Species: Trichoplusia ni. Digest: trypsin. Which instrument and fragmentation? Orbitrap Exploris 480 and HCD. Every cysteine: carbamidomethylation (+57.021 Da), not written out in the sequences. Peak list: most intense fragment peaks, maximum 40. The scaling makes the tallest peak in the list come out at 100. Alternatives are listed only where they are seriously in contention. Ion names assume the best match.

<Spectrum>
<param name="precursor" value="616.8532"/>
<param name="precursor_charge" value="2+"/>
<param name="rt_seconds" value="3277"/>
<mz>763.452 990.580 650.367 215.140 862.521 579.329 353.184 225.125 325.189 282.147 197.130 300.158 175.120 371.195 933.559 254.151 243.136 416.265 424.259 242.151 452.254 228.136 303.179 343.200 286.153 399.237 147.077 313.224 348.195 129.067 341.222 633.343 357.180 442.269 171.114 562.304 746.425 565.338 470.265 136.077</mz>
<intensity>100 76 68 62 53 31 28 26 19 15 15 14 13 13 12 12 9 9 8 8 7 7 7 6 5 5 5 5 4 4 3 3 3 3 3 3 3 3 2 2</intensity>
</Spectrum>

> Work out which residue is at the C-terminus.
Arginine, written R.

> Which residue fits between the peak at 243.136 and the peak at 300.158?
A difference of 57.022 is observed; it matches glycine (G), residue mass 57.021.

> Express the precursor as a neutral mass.
First m/z − 1.00728, then × 2: 1231.692 Da.

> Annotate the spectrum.
175.120 = y1, 303.179 = y2, 416.265 = y3, 579.329 = y4, 650.367 = y5, 763.452 = y6, 862.521 = y7, 933.559 = y8, 990.580 = y9, 243.136 = b2, 300.158 = b3, 371.195 = b4, 470.265 = b5, 286.153 = y2-NH3, 399.237 = y3-NH3, 562.304 = y4-NH3, 633.343 = y5-NH3, 746.425 = y6-NH3, 225.125 = b2-H2O, 282.147 = b3-H2O, 353.184 = b4-H2O, 452.254 = b5-H2O, 565.338 = b6-H2O, 215.140 = a2, 343.200 = a4, 442.269 = a5, 129.067 = int. GA, 171.114 = int. LG, 228.136 = int. GAV, 242.151 = int. LQ, 341.222 = int. LGAV, 348.195 = int. LAY, 136.077 = imm Y

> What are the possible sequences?
ELGAVLAYLQR
How sure: very strong, 99%

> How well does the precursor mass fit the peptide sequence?
That is an error of -0.5 ppm, since the calculated m/z is 616.8535.

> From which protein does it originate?
Ankyrin repeat domain-containing protein 17 isoform X1 (LOC113496677, A0A7E5VUF2), residues 1003 to 1013.

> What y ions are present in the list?
y1, y2, y3, y4, y5, y6, y7, y8 and y9.